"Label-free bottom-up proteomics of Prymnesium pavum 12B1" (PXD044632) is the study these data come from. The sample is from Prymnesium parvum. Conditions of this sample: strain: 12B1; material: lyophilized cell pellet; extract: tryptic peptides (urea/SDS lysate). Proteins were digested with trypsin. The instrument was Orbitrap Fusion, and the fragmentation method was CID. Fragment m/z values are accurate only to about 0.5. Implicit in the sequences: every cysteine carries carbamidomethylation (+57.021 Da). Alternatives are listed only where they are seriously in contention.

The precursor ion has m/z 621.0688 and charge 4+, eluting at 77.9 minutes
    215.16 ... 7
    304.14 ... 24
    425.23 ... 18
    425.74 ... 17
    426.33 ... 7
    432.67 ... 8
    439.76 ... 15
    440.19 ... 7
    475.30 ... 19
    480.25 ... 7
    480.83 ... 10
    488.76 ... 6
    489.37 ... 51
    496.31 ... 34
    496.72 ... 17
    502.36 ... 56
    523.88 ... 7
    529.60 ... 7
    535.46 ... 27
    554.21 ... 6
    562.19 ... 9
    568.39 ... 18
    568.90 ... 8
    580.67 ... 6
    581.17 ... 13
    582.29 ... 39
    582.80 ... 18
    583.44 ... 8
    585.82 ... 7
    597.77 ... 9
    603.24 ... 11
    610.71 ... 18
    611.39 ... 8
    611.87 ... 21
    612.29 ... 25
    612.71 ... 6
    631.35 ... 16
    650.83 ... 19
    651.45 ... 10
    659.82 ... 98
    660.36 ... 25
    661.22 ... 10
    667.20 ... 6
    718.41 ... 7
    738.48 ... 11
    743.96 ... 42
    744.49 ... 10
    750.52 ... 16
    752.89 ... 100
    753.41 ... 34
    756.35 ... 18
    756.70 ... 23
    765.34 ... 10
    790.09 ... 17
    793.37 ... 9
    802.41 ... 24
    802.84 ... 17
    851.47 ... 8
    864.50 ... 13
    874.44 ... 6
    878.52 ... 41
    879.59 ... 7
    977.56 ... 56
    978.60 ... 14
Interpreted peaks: {"y2 +ER": 304.14, "y9^2+": 523.88, "y11^2+ +TN": 631.35, "y12^2+ +G": 659.82, "y13^2+ +W": 752.89, "y13^3+": 502.36, "y14^2+ +V": 802.41, "y14^3+": 535.46, "y20^3+": 756.70, "b2 +IT": 215.16, "b7": 765.34, "b8 +I": 878.52, "b8^2+": 439.76, "b9 +V": 977.56, "b9^2+": 489.37, "b10^2+ +W": 582.29, "b11^2+ +G": 610.71, "b16^2+": 874.44, "b8 iso1": 879.59, "b9 iso1": 978.60}
Suggested sequence: ITDLHQGIVWGTNTPLTSKDER
P(correct): 99%
Next best: -
Mods: none
Chemical formula: C108H173N31O36
Theoretical neutral mass: 2480.2660 Da
Share of listed intensity explained: 51%
Source protein: NAD-dependent epimerase/dehydratase domain-containing protein (AB1Y20_016626, A0AB34ID10)
Position in protein: 257-278
Taxon: Prymnesium parvum
Observed mass: 2480.246 Da
Order not shown by the fragments: I1-T2, D3-G7, T12-N13, T14-L16, T17-D20, E21-R22